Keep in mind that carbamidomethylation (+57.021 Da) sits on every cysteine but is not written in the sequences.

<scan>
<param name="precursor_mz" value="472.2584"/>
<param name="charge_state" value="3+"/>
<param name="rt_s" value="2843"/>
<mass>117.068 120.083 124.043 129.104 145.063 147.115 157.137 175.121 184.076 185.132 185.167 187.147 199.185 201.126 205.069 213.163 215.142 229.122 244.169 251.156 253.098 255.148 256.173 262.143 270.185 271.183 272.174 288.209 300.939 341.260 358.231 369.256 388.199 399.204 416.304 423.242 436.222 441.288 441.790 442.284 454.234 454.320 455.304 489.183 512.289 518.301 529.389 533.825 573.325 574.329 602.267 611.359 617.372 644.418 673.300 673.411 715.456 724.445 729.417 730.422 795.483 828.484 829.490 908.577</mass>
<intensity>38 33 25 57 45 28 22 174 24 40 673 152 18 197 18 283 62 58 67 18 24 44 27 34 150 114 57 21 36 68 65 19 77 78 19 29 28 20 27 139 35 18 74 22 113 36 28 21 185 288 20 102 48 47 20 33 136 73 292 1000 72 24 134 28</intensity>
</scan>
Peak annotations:
117.068,a(2)
129.104,y(1)-H2O
145.063,b(2)
147.115,y(1)
184.076,b(3)-H2O
262.143,y(2)
399.204,y(3)
489.183,b(6)-H2O
512.289,y(4)
533.825,y(10)^2
602.267,b(7)-H2O
611.359,y(5)
673.300,b(8)-H2O
724.445,y(6)
795.483,y(7)
908.577,y(8)
Peptide candidates: {"GSGM[Oxidation]SALALVLHDK": 0.90}
Modifications: oxidation on M4
Error: +17.5 ppm
Order taken from the database: G1-S2, G3-M4, S5-A6
Probable co-eluting peptide: IVGVMGIPR (2+, m/z 471.29): y(1) 175.121, b(2) 213.163, b(3) 270.185, y(2) 272.174, b(4) 369.256, y(4) 442.284, y(5) 573.325, y(7) 729.417, y(8) 828.484

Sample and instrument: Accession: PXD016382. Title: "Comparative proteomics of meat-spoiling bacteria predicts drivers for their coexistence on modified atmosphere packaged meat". Digestion enzyme: trypsin. These are HCD spectra acquired on Q Exactive HF-X.